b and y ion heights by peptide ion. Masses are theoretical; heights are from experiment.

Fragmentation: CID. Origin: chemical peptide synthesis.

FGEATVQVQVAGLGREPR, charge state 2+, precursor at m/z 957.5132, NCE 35
272.17 11 y2
334.14 2 b3
401.21 2 y3
405.18 6 b4
477.78 2 y9²⁺
506.22 2 b5
541.81 1 y10²⁺
557.32 9 y4
591.34 2 y11²⁺
605.29 3 b6
614.34 5 y5
655.37 5 y12²⁺
704.90 9 y13²⁺
727.42 5 y6
733.35 6 b7
755.43 5 y14²⁺
757.41 2 b15²⁺
784.44 13 y7
790.95 90 y15²⁺
832.42 5 b8
855.47 16 y16²⁺
855.48 16 y8
960.48 1 b9
1059.55 4 b10
1082.61 9 y10
1130.58 2 b11
1181.67 5 y11
1187.61 1 b12
1309.73 16 y12
1357.71 2 b14
1408.80 1 y13
1509.85 1 y14
1513.81 11 b15
1580.89 1 y15
1642.85 100 b16
1739.91 5 b17
1766.95 1 y17

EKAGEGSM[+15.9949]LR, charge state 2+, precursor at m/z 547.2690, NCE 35
175.12 11 y1
258.13 6 b5²⁺
258.14 6 b2
288.20 4 y2
290.15 2 y5²⁺
329.18 12 b3
330.15 2 b7²⁺
386.20 1 b4
418.70 13 y8²⁺
435.24 16 y3
460.21 11 b9²⁺
482.75 38 y9²⁺
515.25 100 b5
522.27 20 y4
579.29 56 y5
659.30 4 b7
708.33 13 y6
765.36 34 y7
806.33 2 b8
836.39 64 y8
919.42 9 b9
964.49 3 y9

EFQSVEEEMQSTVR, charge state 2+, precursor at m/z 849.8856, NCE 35
274.19 3 y2
277.12 1 b2
375.24 8 y3
405.18 2 b3
462.27 36 y4
490.23 1 y8²⁺
492.21 2 b4
590.33 25 y5
591.28 14 b5
604.28 1 y10²⁺
711.83 15 y12²⁺
720.32 8 b6
721.37 29 y6
785.36 1 y13²⁺
850.41 1 y7
978.41 9 b8
979.45 34 y8
1108.49 100 y9
1109.45 36 b9
1207.56 12 y10
1237.50 21 b10
1294.59 20 y11
1324.54 7 b11
1422.65 1 y12
1425.58 2 b12
1524.65 3 b13

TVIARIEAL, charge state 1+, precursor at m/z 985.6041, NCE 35
314.21 5 b3
385.24 3 b4
445.27 1 y4
541.35 34 b5
601.37 5 y5
654.43 10 b6
672.40 7 y6
783.47 100 b7
785.49 3 y7
854.51 38 b8
884.56 3 y8